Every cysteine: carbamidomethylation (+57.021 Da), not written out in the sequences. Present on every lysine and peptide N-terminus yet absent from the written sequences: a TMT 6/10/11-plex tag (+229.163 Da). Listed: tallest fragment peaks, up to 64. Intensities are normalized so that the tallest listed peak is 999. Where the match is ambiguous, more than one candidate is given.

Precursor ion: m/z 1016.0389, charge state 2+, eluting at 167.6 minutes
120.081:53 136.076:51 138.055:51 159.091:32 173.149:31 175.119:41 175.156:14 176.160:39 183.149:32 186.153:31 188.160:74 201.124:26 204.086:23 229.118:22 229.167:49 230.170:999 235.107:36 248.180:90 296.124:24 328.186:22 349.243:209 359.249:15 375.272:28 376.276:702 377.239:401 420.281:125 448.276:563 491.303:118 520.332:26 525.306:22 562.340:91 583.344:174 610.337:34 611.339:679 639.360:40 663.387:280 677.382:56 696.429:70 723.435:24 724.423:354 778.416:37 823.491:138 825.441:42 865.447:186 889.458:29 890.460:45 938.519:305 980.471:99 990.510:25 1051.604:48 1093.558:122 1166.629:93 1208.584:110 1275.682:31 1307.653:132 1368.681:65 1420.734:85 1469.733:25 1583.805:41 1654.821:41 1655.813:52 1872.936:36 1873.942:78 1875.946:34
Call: FAYIVDLDSDTADK, confident
Calculated mass: 2030.0614 Da | Precursor mass error: +0.9 ppm | Explained intensity: 85% | Cleavages seen: 13 of 13 | Source protein: E3 ubiquitin-protein ligase TRIM47 (TRIM47, Q96LD4) | Taxon: Homo sapiens | Observed mass: 2030.063 Da
Peak assignments: 120.081: immonium F; 136.076: immonium Y; 201.124: internal-DL-28; 229.118: internal-DL; 230.170: whole tag; 235.107: internal-AY; 328.186: internal-IVD; 349.243: a1; 359.249: y1-17; 376.276: y1; 377.239: b1; 420.281: a2; 448.276: b2; 491.303: y2; 562.340: y3; 583.344: a3; 611.339: b3; 663.387: y4; 696.429: a4; 724.423: b4; 778.416: y5; 823.491: b5; 865.447: y6; 938.519: b6; 980.471: y7; 1051.604: b7; 1093.558: y8; 1166.629: b8; 1208.584: y9; 1307.653: y10; 1368.681: b10; 1420.734: y11; 1469.733: b11; 1583.805: y12; 1655.813: b13

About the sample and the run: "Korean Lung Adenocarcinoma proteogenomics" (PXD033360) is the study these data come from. Organism(s): Homo sapiens. Peptides were generated by digestion with trypsin. The instrument in this experiment was Q Exactive; ions were fragmented by HCD.